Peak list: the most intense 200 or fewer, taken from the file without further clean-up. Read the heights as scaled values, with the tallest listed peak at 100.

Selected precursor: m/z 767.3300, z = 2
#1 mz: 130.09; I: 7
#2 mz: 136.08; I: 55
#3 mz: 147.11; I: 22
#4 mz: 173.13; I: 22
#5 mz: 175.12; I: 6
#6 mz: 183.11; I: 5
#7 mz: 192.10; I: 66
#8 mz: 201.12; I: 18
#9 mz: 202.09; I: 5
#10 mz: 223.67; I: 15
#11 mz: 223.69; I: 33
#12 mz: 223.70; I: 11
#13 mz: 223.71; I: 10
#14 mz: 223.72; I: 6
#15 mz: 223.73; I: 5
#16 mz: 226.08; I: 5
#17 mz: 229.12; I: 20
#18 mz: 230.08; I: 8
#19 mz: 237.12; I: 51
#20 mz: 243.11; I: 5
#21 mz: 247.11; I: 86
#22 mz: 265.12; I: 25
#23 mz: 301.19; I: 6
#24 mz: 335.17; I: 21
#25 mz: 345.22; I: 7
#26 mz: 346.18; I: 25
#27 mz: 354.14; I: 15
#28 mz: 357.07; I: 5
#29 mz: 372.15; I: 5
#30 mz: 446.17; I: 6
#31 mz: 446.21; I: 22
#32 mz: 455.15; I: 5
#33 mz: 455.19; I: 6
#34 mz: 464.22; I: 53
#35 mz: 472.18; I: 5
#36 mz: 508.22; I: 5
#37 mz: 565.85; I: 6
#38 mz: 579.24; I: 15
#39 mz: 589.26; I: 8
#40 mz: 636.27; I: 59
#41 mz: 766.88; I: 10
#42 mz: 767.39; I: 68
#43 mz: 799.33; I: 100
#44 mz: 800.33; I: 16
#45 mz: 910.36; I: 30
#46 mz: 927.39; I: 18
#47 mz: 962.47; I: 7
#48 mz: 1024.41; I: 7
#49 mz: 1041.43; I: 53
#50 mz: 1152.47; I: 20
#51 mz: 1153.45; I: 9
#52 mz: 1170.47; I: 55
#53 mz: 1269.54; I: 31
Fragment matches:
147.11 y1
335.17 y3
464.22 y4
579.24 y5
636.27 y6
799.33 y7
927.39 y8
1041.43 y9
1170.47 y10
1269.54 y11
265.12 b2
130.09 y1-17
446.21 y4-18
910.36 y8-17
455.19 y8-18^2+
1024.41 y9-17
1152.47 y10-18
1153.45 y10-17
247.11 b2-18
346.18 b3-18
589.26 b5-18
237.12 a2
173.13 internal TV-28
183.11 internal TV-18
201.12 internal TV
229.12 internal VE
243.11 internal NQ
354.14 internal ENQ-18
372.15 internal ENQ
136.08 Y immonium
800.33 y7 iso1
Candidate: YTVENQYGDEGMK (high)
Theoretical neutral mass: 1532.6453 Da
Precursor error: +0.1 ppm
Bond coverage: 10 of 12
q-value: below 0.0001
Protein's organism: Cajanus cajan
Neutral mass: 1532.645 Da

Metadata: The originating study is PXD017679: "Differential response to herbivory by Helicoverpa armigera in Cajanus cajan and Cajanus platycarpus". The sample derives from Cajanus cajan. Experimental condition: material: leaf. The protein sample was treated with trypsin for digestion. Spectra from Q Exactive HF.